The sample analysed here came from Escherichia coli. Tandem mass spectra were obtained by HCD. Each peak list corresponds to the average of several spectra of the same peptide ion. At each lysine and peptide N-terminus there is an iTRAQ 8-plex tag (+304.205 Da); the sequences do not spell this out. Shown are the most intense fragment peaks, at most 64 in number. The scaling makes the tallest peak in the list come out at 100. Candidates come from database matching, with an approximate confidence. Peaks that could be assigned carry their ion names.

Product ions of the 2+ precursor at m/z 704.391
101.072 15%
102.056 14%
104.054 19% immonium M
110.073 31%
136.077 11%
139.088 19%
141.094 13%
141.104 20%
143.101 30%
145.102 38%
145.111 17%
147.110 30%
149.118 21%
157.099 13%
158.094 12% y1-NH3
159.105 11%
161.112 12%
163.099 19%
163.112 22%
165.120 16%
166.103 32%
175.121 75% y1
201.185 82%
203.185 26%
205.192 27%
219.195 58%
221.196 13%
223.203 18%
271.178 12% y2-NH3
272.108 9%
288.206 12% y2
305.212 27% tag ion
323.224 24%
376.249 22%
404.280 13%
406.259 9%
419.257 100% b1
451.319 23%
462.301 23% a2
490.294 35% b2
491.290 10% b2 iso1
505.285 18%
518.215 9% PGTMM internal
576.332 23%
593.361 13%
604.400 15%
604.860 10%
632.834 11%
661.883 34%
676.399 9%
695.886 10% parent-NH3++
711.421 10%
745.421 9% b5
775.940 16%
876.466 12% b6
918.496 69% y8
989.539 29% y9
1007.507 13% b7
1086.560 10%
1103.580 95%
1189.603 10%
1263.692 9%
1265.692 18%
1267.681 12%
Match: NAPGTMMILR - 99%
Modifications: only the fixed ones; Molecular formula: C53[13C]7H106N17[15N]O16S2; Calculated monoisotopic mass: 1406.7681 Da; Explained intensity: 32%; Protein: Hydrogenase 2 maturation protease (hybD, P37182); Residues whose order the peaks leave open: P3-T5